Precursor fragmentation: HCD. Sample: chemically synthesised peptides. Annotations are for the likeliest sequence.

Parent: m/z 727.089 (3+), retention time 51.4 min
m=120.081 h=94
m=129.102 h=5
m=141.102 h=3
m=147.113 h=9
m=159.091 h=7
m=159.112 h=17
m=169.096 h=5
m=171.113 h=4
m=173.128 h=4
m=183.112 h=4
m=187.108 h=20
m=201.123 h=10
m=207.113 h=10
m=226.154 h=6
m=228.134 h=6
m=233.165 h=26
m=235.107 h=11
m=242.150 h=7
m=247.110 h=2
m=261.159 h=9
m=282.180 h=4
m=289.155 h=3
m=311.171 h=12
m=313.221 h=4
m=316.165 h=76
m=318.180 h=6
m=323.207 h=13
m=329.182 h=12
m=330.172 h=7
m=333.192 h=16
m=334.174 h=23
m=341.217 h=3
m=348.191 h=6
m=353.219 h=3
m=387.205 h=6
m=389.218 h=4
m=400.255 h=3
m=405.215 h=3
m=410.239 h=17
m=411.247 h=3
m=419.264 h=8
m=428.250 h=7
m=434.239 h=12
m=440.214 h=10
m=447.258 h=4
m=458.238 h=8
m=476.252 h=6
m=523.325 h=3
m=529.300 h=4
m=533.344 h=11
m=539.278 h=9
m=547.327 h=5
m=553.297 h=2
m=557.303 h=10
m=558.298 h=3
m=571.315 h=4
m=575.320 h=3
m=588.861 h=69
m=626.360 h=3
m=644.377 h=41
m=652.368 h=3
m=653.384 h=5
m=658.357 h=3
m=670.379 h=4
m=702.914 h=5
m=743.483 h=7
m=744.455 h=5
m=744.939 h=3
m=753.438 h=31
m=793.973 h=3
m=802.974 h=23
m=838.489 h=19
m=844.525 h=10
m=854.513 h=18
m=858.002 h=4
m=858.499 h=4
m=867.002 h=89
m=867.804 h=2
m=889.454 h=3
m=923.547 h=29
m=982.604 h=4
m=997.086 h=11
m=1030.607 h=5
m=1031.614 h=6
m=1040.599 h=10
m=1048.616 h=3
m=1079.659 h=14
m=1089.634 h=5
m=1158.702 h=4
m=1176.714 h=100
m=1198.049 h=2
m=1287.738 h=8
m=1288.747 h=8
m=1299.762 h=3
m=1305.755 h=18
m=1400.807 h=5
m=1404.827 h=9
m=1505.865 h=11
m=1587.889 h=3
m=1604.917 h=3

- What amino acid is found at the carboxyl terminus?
  Lysine, i.e. K.

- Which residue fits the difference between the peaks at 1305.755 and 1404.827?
  The spacing comes out at 99.072. That corresponds to valine (V), residue mass 99.068.

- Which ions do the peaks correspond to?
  [(147.113, "y1 +K"), (333.192, "y2 +W"), (434.239, "y3 +T"), (547.327, "y4 +L"), (644.377, "y5 +P"), (854.513, "y7 +PI"), (982.604, "y8 +K"), (1079.659, "y9 +P"), (1176.714, "y10 +P"), (588.861, "y10++"), (1305.755, "y11 +E"), (653.384, "y11++"), (1404.827, "y12 +V"), (702.914, "y12++"), (1505.865, "y13 +T"), (753.438, "y13++"), (802.974, "y14++ +V"), (838.489, "y15++ +A"), (867.002, "y16++ +G"), (923.547, "y17++ +L"), (997.086, "y18++ +F"), (1040.599, "y19++ +S"), (187.108, "b2 +VS"), (334.174, "b3 +F"), (447.258, "b4 +L"), (575.320, "b6 +GA"), (129.102, "y1-H2O"), (626.360, "y5-H2O"), (1158.702, "y10-H2O"), (1287.738, "y11-H2O"), (793.973, "y14-H2O++"), (858.002, "y16-H2O++"), (858.499, "y16-NH3++"), (169.096, "b2-H2O"), (316.165, "b3-H2O"), (557.303, "b6-H2O"), (159.112, "a2"), (419.264, "a4"), (171.113, "internal LG"), (173.128, "internal VT-CO"), (183.112, "internal VT-H2O"), (201.123, "internal VT"), (207.113, "internal SF-CO"), (226.154, "internal PK"), (228.134, "internal GAV"), (233.165, "internal FL-CO"), (235.107, "internal SF"), (242.150, "internal LGA"), (261.159, "internal FL"), (318.180, "internal FLG"), (323.207, "internal PPK"), (329.182, "internal GAVT"), (341.217, "internal LGAV"), (348.191, "internal SFL"), (389.218, "internal FLGA"), (405.215, "internal SFLG"), (533.344, "internal PPKPI"), (120.081, "immonium F"), (159.091, "immonium W"), (1288.747, "y11-H2O isotope")]

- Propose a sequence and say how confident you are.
  VSFLGAVTVEPPKPIPLTWK
Estimated confidence: 99%

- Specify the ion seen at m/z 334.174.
  The ion b3 gives the peak at m/z 334.174; it corresponds to the first 3 residues (VSF), charge 1+.

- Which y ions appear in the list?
  y1, y2, y3, y4, y5, y7, y8, y9, y10, y11, y12, y13, y14, y15, y16, y17, y18 and y19.